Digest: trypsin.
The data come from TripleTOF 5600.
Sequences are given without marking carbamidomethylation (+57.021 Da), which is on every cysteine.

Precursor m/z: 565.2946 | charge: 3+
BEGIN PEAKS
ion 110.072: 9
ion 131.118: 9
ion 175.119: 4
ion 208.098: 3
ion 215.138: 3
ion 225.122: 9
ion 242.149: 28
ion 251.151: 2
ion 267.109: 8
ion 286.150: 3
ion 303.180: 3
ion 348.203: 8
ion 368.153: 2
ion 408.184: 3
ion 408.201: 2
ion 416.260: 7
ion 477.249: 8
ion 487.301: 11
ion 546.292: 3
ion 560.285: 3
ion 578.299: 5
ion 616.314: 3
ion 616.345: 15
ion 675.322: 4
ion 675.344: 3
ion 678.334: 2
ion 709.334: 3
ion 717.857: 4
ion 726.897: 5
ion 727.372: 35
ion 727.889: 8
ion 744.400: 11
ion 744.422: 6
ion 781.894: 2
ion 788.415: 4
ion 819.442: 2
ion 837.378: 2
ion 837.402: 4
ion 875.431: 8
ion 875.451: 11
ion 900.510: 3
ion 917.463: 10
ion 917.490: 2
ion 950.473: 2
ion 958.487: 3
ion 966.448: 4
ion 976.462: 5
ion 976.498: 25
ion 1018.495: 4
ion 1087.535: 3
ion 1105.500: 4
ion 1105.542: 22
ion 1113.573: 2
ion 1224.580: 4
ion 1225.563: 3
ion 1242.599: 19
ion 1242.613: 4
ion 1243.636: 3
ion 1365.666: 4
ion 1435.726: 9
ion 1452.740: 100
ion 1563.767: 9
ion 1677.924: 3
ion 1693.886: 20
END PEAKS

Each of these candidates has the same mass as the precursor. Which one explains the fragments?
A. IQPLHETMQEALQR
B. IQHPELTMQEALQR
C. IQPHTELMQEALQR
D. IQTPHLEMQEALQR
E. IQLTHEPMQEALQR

Answer A: IQPLHETMQEALQR. Ion types: b and y; matched: 15 for A, 12 for B, 12 for C, 11 for D and 11 for E.

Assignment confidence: 99%
Matched peaks: 175.119 is y1; 303.180 is y2; 416.260 is y3; 487.301 is y4; 616.345 is y5; 744.400 is y6; 875.431 is y7; 976.498 is y8; 1105.542 is y9; 1242.599 is y10; 678.334 is y11^2+; 1452.740 is y12; 242.149 is b2; 819.442 is b7; 950.473 is b8; 286.150 is y2-NH3; 727.372 is y6-NH3; 958.487 is y8-H2O; 1087.535 is y9-H2O; 1224.580 is y10-H2O; 1225.563 is y10-NH3; 1435.726 is y12-NH3; 717.857 is y12-H2O^2+; 1563.767 is y13-NH3; 781.894 is y13-H2O^2+; 225.122 is b2-NH3; 1693.886 is precursor; 251.151 is internal LH; 267.109 is internal HE; 348.203 is internal PLH; 477.249 is internal PLHE; 578.299 is internal PLHET; 709.334 is internal PLHETM; 110.072 is imm H